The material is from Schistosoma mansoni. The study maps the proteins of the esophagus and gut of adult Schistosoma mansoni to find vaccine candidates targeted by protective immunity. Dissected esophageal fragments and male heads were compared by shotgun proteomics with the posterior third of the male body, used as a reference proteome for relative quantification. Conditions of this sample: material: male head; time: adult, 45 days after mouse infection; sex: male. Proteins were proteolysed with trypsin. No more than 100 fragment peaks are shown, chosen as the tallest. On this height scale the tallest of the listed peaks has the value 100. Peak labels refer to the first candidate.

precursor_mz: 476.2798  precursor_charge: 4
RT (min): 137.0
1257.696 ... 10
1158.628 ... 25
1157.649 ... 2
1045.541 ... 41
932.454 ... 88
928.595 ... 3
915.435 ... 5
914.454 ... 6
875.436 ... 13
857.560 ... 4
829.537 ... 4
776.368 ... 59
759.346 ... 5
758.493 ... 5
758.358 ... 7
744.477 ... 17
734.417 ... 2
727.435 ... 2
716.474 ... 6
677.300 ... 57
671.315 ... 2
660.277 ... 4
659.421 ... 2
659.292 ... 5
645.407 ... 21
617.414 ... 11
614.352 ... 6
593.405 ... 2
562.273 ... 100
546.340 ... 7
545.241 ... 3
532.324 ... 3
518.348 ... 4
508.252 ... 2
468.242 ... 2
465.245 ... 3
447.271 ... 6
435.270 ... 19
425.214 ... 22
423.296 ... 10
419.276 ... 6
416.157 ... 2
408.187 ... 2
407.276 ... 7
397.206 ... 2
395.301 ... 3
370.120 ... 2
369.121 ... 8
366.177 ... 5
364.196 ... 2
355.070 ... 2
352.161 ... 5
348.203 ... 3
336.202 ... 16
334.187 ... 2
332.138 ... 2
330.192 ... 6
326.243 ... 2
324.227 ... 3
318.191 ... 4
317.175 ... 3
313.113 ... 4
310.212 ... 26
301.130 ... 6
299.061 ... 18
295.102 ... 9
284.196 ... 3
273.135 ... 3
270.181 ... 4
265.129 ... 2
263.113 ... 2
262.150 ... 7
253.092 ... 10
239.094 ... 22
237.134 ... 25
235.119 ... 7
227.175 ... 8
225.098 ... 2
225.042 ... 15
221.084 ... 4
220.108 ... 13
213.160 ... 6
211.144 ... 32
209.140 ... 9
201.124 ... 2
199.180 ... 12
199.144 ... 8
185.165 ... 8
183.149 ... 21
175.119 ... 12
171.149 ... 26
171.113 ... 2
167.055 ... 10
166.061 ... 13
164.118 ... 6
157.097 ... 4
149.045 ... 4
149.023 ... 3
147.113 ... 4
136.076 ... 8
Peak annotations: y1 +R 175.12 | y2 +S 262.15 | y3 +Y 425.21 | y4 +H 562.27 | y5 +D 677.30 | y6 +V 776.37 | y7 +V 875.44 | y8 +G 932.45 | y9 +L 1045.54 | y10 +L 1158.63 | y11 +V 1257.70 | y13^2 +PL 734.42 | b2 +VV 199.14 | b4 +VH 435.27 | b5 +P 532.32 | b6 +L 645.41 | b7 +V 744.48 | b8 +L 857.56 | y3-17 408.19 | y4-17 545.24 | y5-18 659.29 | y5-17 660.28 | y6-18 758.36 | y6-17 759.35 | y8-18 914.45 | y8-17 915.44 | a2 171.15 | a4 407.28 | a6 617.41 | internal-GV 157.10 | internal-LG 171.11 | internal-PL-28 183.15 | internal-LV-28 185.17 | internal-LL-28 199.18 | internal-VH-28 209.14 | internal-PL 211.14 | internal-LV 213.16 | internal-DH-28 225.10 | internal-LL 227.18 | internal-HP 235.12 | internal-VH 237.13 | internal-DH 253.09 | internal-LGV 270.18 | internal-HY-28 273.14 | internal-LLG 284.20 | internal-HY 301.13 | internal-PLV 310.21 | internal-LVL 326.24 | internal-VHP 334.19 | internal-VVH 336.20 | internal-HPL 348.20 | internal-VDH 352.16 | internal-DHY 416.16 | internal-PLVL 423.30 | internal-VHPL 447.27 | internal-PLVLLG 593.41 | immonium Y 136.08
Interpretation: VVVHPLVLLGVVDHYSR
Confidence: 0.98
Formula: C89H144N24O22; Monoisotopic mass: 1901.0887 Da; Mass error: +0.7 ppm; Intensity explained: 78%; Bonds covered: 14 of 16; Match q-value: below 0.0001; Measured neutral mass: 1901.090 Da